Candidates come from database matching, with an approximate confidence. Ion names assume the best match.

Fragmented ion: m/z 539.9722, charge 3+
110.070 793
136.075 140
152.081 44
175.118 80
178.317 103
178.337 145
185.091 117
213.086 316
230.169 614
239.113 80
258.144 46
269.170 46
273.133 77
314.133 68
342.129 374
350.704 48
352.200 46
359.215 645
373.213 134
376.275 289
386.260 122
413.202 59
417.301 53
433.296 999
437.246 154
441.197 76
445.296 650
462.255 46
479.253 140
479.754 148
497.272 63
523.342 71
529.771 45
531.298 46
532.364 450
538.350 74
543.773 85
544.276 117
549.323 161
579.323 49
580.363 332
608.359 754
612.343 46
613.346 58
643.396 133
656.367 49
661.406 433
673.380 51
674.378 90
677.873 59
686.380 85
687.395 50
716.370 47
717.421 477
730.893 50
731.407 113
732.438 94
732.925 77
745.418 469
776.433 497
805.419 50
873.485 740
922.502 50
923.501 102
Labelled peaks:
m/z 376.28: y1 +K(+229.16)
m/z 433.30: y2 +G
m/z 532.36: y3 +V
m/z 661.41: y4 +E
m/z 776.43: y5 +D
m/z 873.49: y6 +P
m/z 437.25: y6^2
m/z 445.30: b2 +SK(+229.16)
m/z 608.36: b3 +Y
m/z 745.42: b4 +H
m/z 373.21: b4^2
m/z 479.25: b6^2 +PD
m/z 543.77: b7^2 +E
m/z 643.40: y4-H2O
m/z 417.30: a2
m/z 580.36: a3
m/z 717.42: a4
m/z 185.09: internal PD-CO
m/z 213.09: internal PD
m/z 342.13: internal PDE
m/z 441.20: internal PDEV
m/z 110.07: imm H
m/z 136.08: imm Y
m/z 230.17: whole tag
m/z 479.75: b6^2+i
Best match: SK(+229.16)YHPDEVGK(+229.16)
Match confidence: firm
Modifications: a TMT 6/10/11-plex tag on K2 and a TMT 6/10/11-plex tag on K10
Molecular formula: C67[13C]8H118N16[15N]2O21
Monoisotopic mass: 1616.8928 Da
Precursor error: +1.2 ppm
Backbone bonds with an ion: 8 of 9
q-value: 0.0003
Protein match: Serrate RNA effector molecule homolog (SRRT, Q9BXP5)
Protein's organism: Homo sapiens
Neutral mass: 1616.895 Da

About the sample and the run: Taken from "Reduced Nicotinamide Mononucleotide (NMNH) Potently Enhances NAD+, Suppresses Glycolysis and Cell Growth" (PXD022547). Source organism: Homo sapiens. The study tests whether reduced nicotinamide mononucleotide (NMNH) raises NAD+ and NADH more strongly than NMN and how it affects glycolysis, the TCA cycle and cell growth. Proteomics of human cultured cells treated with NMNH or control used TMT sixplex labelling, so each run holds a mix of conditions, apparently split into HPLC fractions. Recorded for this sample: material: cultured cells. Cleaved with trypsin. Instrument = Orbitrap Fusion Lumos; fragmentation = HCD.